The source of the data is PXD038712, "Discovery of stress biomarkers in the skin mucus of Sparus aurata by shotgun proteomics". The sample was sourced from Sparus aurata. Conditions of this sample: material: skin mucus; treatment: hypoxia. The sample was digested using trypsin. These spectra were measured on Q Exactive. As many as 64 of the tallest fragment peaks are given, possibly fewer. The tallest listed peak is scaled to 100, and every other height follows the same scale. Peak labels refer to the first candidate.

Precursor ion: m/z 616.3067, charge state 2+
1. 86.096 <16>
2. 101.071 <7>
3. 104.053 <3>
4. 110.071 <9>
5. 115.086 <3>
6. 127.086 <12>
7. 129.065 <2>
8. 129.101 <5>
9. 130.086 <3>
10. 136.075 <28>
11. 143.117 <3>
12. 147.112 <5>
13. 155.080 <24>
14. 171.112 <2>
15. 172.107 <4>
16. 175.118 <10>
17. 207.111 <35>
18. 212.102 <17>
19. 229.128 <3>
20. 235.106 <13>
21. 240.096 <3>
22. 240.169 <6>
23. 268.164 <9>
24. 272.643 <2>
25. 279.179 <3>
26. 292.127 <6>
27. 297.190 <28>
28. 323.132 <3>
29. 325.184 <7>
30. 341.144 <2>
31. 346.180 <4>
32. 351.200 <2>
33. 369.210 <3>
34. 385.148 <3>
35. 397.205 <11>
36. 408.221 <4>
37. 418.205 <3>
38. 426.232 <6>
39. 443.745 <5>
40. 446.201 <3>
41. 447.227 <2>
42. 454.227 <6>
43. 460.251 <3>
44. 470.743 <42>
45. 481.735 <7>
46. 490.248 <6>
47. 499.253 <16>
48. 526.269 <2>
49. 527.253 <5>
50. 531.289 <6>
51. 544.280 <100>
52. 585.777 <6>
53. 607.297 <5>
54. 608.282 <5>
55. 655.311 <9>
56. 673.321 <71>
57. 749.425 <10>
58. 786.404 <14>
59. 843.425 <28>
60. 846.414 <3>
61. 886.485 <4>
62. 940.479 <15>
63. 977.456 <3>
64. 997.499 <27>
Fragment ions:
- Imm-L/I, 86.10
- internal GP-CO, 127.09
- Imm-Y, 136.08
- internal GI-CO, 143.12
- internal GP, 155.08
- internal GI, 171.11
- y(1), 175.12
- a(2), 207.11
- internal GPG, 212.10
- b(2), 235.11
- internal PGI, 268.16
- b(3), 292.13
- internal GPGI, 325.18
- y(3), 346.18
- internal PGIE, 397.21
- a(5), 418.21
- b(5), 446.20
- y(4), 447.23
- y(9)^2, 470.74
- y(10)-H2O^2, 490.25
- y(10)^2, 499.25
- y(5)-H2O, 526.27
- y(5)-NH3, 527.25
- y(5), 544.28
- precursor-H2O^2, 607.30
- y(6)-H2O, 655.31
- y(6), 673.32
- y(7), 786.40
- y(8), 843.43
- y(9), 940.48
- y(10), 997.50
First choice: AYGPGIEPTGNR (confidence 0.99)
Modifications: none | Error: -0.4 ppm | Cleavages seen: 9 of 11 | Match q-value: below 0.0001 | Protein's organism: Sparus aurata | Measured neutral mass: 1230.599 Da | Order not fixed by the main ion series: A1-Y2, G10-N11